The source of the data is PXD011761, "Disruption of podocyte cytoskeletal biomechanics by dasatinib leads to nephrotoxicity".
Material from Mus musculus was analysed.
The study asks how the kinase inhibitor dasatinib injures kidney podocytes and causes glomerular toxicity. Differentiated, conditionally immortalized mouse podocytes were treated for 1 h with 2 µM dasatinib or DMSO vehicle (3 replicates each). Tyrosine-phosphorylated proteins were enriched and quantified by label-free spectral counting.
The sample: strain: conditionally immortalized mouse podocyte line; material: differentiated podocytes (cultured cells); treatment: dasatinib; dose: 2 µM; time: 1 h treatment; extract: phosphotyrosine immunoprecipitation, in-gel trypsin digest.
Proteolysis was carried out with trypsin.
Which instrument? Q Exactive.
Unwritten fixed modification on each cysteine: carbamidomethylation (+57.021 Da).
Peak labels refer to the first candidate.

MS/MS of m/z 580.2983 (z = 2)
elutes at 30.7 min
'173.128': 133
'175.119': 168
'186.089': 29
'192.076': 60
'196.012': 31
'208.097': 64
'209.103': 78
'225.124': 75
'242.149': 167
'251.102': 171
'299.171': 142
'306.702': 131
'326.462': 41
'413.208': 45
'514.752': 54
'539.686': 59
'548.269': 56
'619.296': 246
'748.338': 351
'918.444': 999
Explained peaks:
mz,ion
175.119,y1
619.296,y5
748.338,y6
918.444,y8
242.149,b2
299.171,b3
514.752,y9-18^2+
225.124,b2-17
Proposed peptides:
1. LQGLEANCVR | very high, 99%
PTMs: only the fixed ones
Chemical formula: C47H82N16O16S
Monoisotopic mass: 1158.5815 Da
Backbone bonds with an ion: 5 of 9
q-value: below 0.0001
Protein: Pre-B-cell leukemia transcription factor-interacting protein 1 (Pbxip1, Q3TVI8)
Residues: 338-347
Protein's organism: Mus musculus